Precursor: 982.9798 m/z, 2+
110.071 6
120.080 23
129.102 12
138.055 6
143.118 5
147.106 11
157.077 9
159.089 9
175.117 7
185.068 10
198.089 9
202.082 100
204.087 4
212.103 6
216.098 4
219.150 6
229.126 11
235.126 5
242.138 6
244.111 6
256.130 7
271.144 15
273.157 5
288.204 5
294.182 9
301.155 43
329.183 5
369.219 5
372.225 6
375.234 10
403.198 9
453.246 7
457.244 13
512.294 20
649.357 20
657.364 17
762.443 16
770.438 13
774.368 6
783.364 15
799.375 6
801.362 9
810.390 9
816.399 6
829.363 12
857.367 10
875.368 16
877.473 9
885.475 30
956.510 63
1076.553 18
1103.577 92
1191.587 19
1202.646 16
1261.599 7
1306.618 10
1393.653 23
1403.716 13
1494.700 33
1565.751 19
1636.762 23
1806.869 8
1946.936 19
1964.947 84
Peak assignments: y1 +R = 175.117, y2 +I = 288.204, y3 +S = 375.234, y4 +H = 512.294, y5 +H = 649.357, y6 +I = 762.443, y7 +D = 877.473, y9 +AQ = 1076.553, y10 +D = 1191.587, y11 +D = 1306.618, y12 +S = 1393.653, y13 +T = 1494.700, y14 +A = 1565.751, y14++ = 783.364, y15 +A = 1636.762, y17 +GL = 1806.869, b3 +GTG = 216.098, b4 +L = 329.183, b9 = 774.368, y15-NH3++ = 810.390, b3-H2O = 198.089, b6-H2O = 453.246, parent = 1964.947, H immonium = 110.071
Leading candidate: GTGLAATSDDAQDIHHSIR - 0.99
PTMs: none | Calculated monoisotopic mass: 1963.9348 Da | Explained intensity: 37% | Cleavages seen: 16 of 18 | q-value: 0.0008 | Observed mass: 1963.945 Da | Cleavage: one end was not made by the enzyme | Residues the ladder does not order: G1-T2, A11-Q12

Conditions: Proteins were subjected to digestion with trypsin.